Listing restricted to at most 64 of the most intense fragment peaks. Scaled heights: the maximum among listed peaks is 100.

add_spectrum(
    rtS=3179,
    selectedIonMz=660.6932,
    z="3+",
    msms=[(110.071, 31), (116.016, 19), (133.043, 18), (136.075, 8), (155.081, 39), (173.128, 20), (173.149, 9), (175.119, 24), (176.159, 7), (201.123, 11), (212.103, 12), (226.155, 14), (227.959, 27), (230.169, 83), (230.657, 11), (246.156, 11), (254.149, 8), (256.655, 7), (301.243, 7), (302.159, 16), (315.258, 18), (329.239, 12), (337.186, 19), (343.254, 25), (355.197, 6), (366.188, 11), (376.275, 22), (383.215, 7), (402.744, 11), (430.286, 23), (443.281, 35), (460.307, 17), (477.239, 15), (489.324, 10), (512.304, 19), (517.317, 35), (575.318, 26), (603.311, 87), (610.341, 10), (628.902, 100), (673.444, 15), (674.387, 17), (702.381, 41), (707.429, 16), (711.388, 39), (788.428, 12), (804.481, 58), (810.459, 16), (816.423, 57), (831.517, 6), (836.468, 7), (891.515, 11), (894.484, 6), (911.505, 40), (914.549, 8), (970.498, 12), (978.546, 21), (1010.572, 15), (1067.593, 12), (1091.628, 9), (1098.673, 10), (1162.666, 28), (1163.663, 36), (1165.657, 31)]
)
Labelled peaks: 110.071 is H immonium | 133.043 is C(cam) immonium | 175.119 is y_1 | 230.169 is whole tag | 246.156 is y_2 | 254.149 is internal PGV | 301.243 is a_1 | 329.239 is b_1 | 355.197 is internal PGVT | 366.188 is y_3-NH3 | 383.215 is y_3 | 443.281 is b_2 | 575.318 is a_3 | 603.311 is b_3 | 610.341 is y_5 | 674.387 is a_4 | 702.381 is b_4 | 711.388 is y_6 | 788.428 is a_5 | 810.459 is y_7 | 816.423 is b_5 | 894.484 is y_8-NH3 | 911.505 is y_8 | 970.498 is b_7 | 1010.572 is y_9 | 1067.593 is y_10
Candidate sequences:
1. [+229.1629]-VNC[+57.0215]VNPGVTVTNLHAR [confident]
Mods: a TMT 6/10/11-plex tag on the N-terminus and carbamidomethylation on C3
Molecular formula: C81[13C]4H143N26[15N]O25S
Theoretical neutral mass: 1979.0574 Da
Precursor error: +0.2 ppm
Intensity explained: 45%
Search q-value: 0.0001
Observed mass: 1979.058 Da

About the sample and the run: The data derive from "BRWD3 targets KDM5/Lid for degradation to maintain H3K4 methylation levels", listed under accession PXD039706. The sample is from Drosophila melanogaster. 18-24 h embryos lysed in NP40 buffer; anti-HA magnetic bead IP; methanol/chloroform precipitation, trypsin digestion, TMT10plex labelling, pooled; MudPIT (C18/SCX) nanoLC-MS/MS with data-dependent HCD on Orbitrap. Conditions of this sample: material: embryos; time: 18-24 h after egg laying; extract: anti-HA immunoprecipitation; mixed conditions: BRWD3-HA IP and Oregon-R control IP, 3 replicates each. Enzymatic digestion was performed using trypsin. Data were collected with HCD fragmentation on Orbitrap Fusion.